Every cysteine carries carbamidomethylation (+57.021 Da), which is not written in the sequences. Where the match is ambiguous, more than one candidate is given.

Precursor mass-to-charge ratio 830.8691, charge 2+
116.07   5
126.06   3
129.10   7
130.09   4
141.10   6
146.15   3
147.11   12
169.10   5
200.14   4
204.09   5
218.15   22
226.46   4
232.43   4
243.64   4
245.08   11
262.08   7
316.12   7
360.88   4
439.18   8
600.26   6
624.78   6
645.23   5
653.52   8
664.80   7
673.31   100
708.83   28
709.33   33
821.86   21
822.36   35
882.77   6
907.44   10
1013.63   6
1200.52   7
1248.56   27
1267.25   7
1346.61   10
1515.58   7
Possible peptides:
* EDAPPEDKESESEAK (prob. 90%)
Monoisotopic mass: 1659.7112 Da
Share of listed intensity explained: 78%
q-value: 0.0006
Precursor neutral mass: 1659.724 Da
Stretches of unproven order: E1-D2, P5-D7, K8-E13
Assignments: {"y12²⁺": 673.31, "precursor-NH3²⁺": 822.36, "y13²⁺ 13C": 709.33, "y13²⁺": 708.83, "y11": 1248.56, "y2": 218.15, "precursor-H2O²⁺": 821.86, "y1": 147.11, "b2": 245.08, "y8": 907.44, "PPED internal": 439.18, "b3": 316.12, "y1-H2O": 129.10, "y12-NH3²⁺": 664.80, "y11²⁺": 624.78, "AP-CO internal": 141.10, "AP internal": 169.10, "y1-NH3": 130.09, "y2-H2O": 200.14}

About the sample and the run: Taxonomy: Mus musculus. Recorded for this sample: material: brain tryptic digest; dose: 100 ng peptide injected. Proteins were proteolysed with trypsin. Instrument = Q Exactive; fragmentation = HCD.